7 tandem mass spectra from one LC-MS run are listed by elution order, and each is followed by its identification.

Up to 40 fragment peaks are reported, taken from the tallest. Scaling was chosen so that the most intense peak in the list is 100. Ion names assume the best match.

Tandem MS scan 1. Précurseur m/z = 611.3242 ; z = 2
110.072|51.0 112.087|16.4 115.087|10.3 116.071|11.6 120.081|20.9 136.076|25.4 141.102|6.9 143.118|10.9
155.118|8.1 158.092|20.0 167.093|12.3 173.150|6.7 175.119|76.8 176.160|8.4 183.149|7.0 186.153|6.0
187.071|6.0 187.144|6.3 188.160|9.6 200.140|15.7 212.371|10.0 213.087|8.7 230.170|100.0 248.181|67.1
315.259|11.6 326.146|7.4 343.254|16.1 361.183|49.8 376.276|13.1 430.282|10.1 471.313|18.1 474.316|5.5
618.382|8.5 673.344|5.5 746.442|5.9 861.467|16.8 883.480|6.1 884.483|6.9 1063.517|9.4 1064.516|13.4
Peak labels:
| m/z | ion |
|---|---|
| 112.087 | Imm-R-17 |
| 120.081 | Imm-F |
| 158.092 | y1-17 |
| 175.119 | y1 |
| 230.170 | cleaved tag |
| 315.259 | a1 |
| 343.254 | b1 |
| 361.183 | y3 |
| 471.313 | b2 |
| 618.382 | b3 |
| 746.442 | b4 |
| 861.467 | b5 |
Top candidate: [TMT6plex]-LQFQDGER (secure)

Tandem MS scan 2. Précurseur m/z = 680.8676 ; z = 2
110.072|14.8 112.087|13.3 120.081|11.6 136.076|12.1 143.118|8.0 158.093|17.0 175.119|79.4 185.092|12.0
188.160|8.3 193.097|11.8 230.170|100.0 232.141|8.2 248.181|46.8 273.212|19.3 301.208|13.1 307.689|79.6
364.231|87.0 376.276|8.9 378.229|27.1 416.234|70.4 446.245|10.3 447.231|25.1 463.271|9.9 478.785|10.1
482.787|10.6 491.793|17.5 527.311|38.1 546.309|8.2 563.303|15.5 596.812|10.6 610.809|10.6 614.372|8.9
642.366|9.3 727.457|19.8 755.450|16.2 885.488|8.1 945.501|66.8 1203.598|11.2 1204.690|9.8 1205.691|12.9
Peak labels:
| m/z | ion |
|---|---|
| 112.087 | Imm-R-17 |
| 158.093 | y1-17 |
| 175.119 | y1 |
| 230.170 | cleaved tag |
| 273.212 | a1 |
| 301.208 | b1 |
| 416.234 | b2 |
| 885.488 | b7 |
| 945.501 | y9 |
Top candidate: [TMT6plex]-ADPLTSAVSDR (probable)

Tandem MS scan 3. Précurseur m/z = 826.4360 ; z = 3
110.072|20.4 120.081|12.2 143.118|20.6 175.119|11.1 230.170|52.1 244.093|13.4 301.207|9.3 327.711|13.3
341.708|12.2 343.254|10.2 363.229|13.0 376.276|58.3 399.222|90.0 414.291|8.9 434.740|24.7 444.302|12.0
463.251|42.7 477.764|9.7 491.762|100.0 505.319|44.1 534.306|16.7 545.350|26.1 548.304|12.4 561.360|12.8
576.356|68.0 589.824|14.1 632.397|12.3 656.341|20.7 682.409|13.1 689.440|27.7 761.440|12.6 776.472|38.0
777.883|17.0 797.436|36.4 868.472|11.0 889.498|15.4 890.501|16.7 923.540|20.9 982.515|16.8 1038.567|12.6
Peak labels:
| m/z | ion |
|---|---|
| 110.072 | Imm-H |
| 120.081 | Imm-F |
| 230.170 | cleaved tag |
| 244.093 | internal DQ |
| 341.708 | b4^2+ |
| 343.254 | b1 |
| 376.276 | y1 |
| 399.222 | b5^2+ |
| 434.740 | b6^2+ |
| 444.302 | b2 |
| 463.251 | b7^2+ |
| 491.762 | b8^2+ |
| 505.319 | y2 |
| 545.350 | b3 |
| 548.304 | b9^2+ |
| 576.356 | y3 |
| 589.824 | b10-18^2+ |
| 656.341 | b11^2+ |
| 682.409 | b4 |
| 689.440 | y4 |
| 776.472 | y5 |
| 777.883 | b13^2+ |
| 797.436 | b5 |
| 868.472 | b6 |
| 923.540 | y6 |
| 982.515 | b8 |
| 1038.567 | y7 |
Top candidate: [TMT6plex]-LTTHDAGGLTDQDFSLAEK[TMT6plex] (secure)
Probable second peptide in the scan: [TMT6plex]-ALFAEQPSLIAPGGNAYTNRR (3+), giving y1 175.119, b2 414.291, b3 561.360, b4 632.397, b5 761.440, b6 889.498

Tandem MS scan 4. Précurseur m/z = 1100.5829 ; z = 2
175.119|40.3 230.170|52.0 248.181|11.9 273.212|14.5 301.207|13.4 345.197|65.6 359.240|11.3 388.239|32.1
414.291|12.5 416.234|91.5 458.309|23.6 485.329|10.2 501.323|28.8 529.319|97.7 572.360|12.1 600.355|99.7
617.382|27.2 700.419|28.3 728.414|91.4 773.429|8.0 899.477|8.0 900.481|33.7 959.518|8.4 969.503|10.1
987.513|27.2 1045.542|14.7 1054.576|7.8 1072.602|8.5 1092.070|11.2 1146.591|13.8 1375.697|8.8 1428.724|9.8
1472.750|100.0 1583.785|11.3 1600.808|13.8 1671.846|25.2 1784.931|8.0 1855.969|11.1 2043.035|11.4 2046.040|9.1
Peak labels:
| m/z | ion |
|---|---|
| 175.119 | y1 |
| 230.170 | cleaved tag |
| 345.197 | b1 |
| 359.240 | y3 |
| 388.239 | a2 |
| 416.234 | b2 |
| 458.309 | y4 |
| 501.323 | a3 |
| 529.319 | b3 |
| 572.360 | a4 |
| 600.355 | b4 |
| 700.419 | a5 |
| 728.414 | b5 |
| 773.429 | y6 |
| 1045.542 | y9 |
| 1054.576 | b8 |
| 1092.070 | parent-17^2+ |
| 1146.591 | y10 |
| 1375.697 | y12 |
| 1472.750 | y13 |
| 1583.785 | y14-17 |
| 1600.808 | y14 |
| 1671.846 | y15 |
| 1784.931 | y16 |
| 1855.969 | y17 |
Top candidate: [TMT6plex]-DALAQPTQTGNTWEVALR (secure)

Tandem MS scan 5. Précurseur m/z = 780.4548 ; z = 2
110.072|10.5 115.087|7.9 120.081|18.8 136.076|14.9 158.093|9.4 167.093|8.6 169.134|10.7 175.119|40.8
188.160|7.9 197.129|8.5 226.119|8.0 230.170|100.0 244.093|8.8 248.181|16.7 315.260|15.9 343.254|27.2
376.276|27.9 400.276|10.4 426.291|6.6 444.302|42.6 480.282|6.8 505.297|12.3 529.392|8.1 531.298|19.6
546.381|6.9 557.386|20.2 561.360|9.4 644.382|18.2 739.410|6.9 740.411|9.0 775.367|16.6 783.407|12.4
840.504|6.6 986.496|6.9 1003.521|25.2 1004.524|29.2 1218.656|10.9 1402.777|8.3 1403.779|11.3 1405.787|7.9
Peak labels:
| m/z | ion |
|---|---|
| 136.076 | Imm-Y |
| 158.093 | y1-17 |
| 175.119 | y1 |
| 230.170 | cleaved tag |
| 315.260 | a1 |
| 343.254 | b1 |
| 426.291 | b2-18 |
| 444.302 | b2 |
| 480.282 | internal PPTLA |
| 529.392 | a3 |
| 557.386 | b3 |
| 986.496 | y9-17 |
| 1003.521 | y9 |
| 1004.524 | y9 13C |
Top candidate: [TMT6plex]-LTIPPTLAYGER (probable)

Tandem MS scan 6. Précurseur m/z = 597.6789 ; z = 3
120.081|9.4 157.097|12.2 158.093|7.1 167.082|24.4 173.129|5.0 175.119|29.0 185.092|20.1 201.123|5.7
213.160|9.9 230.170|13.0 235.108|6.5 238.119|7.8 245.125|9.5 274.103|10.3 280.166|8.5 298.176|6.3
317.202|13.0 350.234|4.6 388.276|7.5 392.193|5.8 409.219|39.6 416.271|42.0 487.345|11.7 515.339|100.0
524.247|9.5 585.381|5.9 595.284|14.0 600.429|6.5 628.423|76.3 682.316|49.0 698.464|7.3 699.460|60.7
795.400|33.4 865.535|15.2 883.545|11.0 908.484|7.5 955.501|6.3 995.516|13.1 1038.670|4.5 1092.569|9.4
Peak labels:
| m/z | ion |
|---|---|
| 120.081 | Imm-F |
| 157.097 | internal PS-28 |
| 158.093 | y1-17 |
| 167.082 | internal PS-18 |
| 173.129 | internal SI-28 |
| 175.119 | y1 |
| 185.092 | internal PS |
| 201.123 | internal SI |
| 213.160 | internal VI |
| 230.170 | cleaved tag |
| 235.108 | internal FS |
| 245.125 | y2-17 |
| 274.103 | internal SAD |
| 280.166 | internal PSI-18 |
| 298.176 | internal PSI |
| 317.202 | b1 |
| 388.276 | a2 |
| 392.193 | y3-17 |
| 409.219 | y3 |
| 416.271 | b2 |
| 487.345 | a3 |
| 515.339 | b3 |
| 524.247 | y4 |
| 595.284 | y5 |
| 600.429 | a4 |
| 628.423 | b4 |
| 682.316 | y6 |
| 699.460 | b5 |
| 795.400 | y7 |
| 865.535 | b7-18 |
| 883.545 | b7 |
| 908.484 | y8 |
| 995.516 | y9 |
| 1092.569 | y10 |
Top candidate: [TMT6plex]-SVVIAPSILSADFSR (secure)

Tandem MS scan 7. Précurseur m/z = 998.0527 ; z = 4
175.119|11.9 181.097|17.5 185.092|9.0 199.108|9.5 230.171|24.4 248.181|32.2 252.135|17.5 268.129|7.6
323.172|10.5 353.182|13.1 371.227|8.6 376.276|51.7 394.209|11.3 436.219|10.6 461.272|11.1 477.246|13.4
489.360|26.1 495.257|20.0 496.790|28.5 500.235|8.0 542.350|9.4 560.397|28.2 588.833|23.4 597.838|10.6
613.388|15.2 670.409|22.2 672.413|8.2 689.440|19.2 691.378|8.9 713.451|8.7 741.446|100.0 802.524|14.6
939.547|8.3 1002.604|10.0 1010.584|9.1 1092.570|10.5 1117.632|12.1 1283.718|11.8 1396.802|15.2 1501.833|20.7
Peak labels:
| m/z | ion |
|---|---|
| 181.097 | internal PT-18 |
| 185.092 | internal PS |
| 199.108 | internal PT |
| 230.171 | cleaved tag |
| 252.135 | internal PPG |
| 323.172 | internal PPGA |
| 376.276 | y1 |
| 394.209 | internal PPGAA |
| 489.360 | y2 |
| 495.257 | internal PPGAAT |
| 500.235 | internal PSTVD |
| 542.350 | b3 |
| 560.397 | y3 |
| 613.388 | b4 |
| 670.409 | b5 |
| 672.413 | y4-17 |
| 689.440 | y4 |
| 713.451 | a6 |
| 741.446 | b6 |
| 802.524 | y5 |
| 939.547 | b8 |
| 1002.604 | y7 |
| 1010.584 | b9 |
| 1117.632 | y8 |
| 1283.718 | b12 |
| 1396.802 | b13 |
| 1501.833 | y12 |
Top candidate: [TMT6plex]-AQLAGAPTATTALPPGAATPVSVSQPSTVDAELEALK[TMT6plex] (probable)

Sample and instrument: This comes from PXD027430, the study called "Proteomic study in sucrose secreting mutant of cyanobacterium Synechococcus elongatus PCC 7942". The specimen is from Synechococcus elongatus PCC 7942 = FACHB-805. Proteomic analysis of a Synechococcus elongatus PCC 7942 strain engineered for inducible sucrose secretion, to see how sucrose export changes the proteome. Samples were TMT-labelled and pooled, so the single run holds several conditions mixed together. Sample conditions: strain: PCC 7942. Peptides were produced with trypsin as the protease. These spectra were measured on Q Exactive HF.